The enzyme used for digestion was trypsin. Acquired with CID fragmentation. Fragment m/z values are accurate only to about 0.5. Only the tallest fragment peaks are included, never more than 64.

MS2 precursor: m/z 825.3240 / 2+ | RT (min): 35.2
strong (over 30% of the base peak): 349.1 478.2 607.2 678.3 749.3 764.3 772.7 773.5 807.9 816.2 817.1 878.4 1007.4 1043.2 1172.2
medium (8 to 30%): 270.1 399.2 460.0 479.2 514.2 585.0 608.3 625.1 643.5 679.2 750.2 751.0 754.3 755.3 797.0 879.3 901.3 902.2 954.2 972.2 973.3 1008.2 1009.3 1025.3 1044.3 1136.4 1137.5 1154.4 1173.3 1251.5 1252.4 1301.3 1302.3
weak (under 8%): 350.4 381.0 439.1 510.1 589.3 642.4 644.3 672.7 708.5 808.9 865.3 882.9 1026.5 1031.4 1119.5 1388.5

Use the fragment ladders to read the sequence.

Precursor at m/z 825.3240 and 2+, hence neutral mass 1648.633 Da.

y fragments, read from the C-terminus, starting with one water and one proton (19.018):
y? 349.1: +330.1 = a stretch that the mass alone does not identify
y? 478.2: +129.1 = E
y? 607.2: +129.0 = E
y? 678.3: +71.1 = A
y? 749.3: +71.0 = A
y? 878.4: +129.1 = E
y? 1007.4: +129.0 = E
y? 1136.4: +129.0 = E
y? 1251.5: +115.1 = D
What remains between the final y ion and the whole peptide (MH+)? 398.1 = a stretch that the mass alone does not identify

b series, reading in from the N-terminus, initial value a proton (1.007):
b? 270.1: +269.1 = maybe L/I + R; order not shown
b? 399.2: +129.1 = E
b? 514.2: +115.0 = D
b? 901.3: +387.1 = a stretch that the mass alone does not identify
b? 972.2: +70.9 = A
b? 1301.3: +329.1 = a stretch that the mass alone does not identify
b? 1388.5: +87.2 = S
The gap from the last b ion to the whole peptide (MH+, less water) is 243.1, which corresponds to maybe D + K/Q, or E + N, or G + W, or R + S; order not shown

So far the sequence reads [269.1]EDEEEAAEES[243.1], with masses in place of the unread parts.

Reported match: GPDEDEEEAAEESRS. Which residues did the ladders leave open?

269.1 Da is GPD, whose residues add up to 269.101.
243.1 Da is RS, whose residues add up to 243.133.
Total: 1648.634 Da calculated, 1648.633 Da from the precursor.

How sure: 0.99
Annotated peaks:
m/z 607.2: y5
m/z 678.3: y6
m/z 772.7: b14++
m/z 749.3: y7
m/z 478.2: y4
m/z 816.2: precursor-H2O++
m/z 878.4: y8
m/z 349.1: y3
m/z 1007.4: y9
m/z 679.2: y6 M+1
m/z 1136.4: y10
m/z 972.2: b9
m/z 608.3: y5 M+1
m/z 1251.5: y11
m/z 750.2: y7 M+1
m/z 1137.5: y10 M+1
m/z 1252.4: y11 M+1
m/z 754.3: b7-H2O
m/z 1301.3: b12
m/z 901.3: b8
m/z 879.3: y8 M+1
m/z 1302.3: b12 M+1
m/z 514.2: b5
m/z 1008.2: y9 M+1
m/z 479.2: y4 M+1
m/z 954.2: b9-H2O
m/z 399.2: b4
m/z 1154.4: b11-H2O
m/z 797.0: y14++
m/z 1025.3: b10-H2O
m/z 902.2: b8 M+1
m/z 973.3: b9 M+1
m/z 625.1: b6-H2O
m/z 270.1: b3
m/z 589.3: y5-H2O
m/z 381.0: b4-H2O
m/z 1388.5: b13
m/z 1119.5: y10-NH3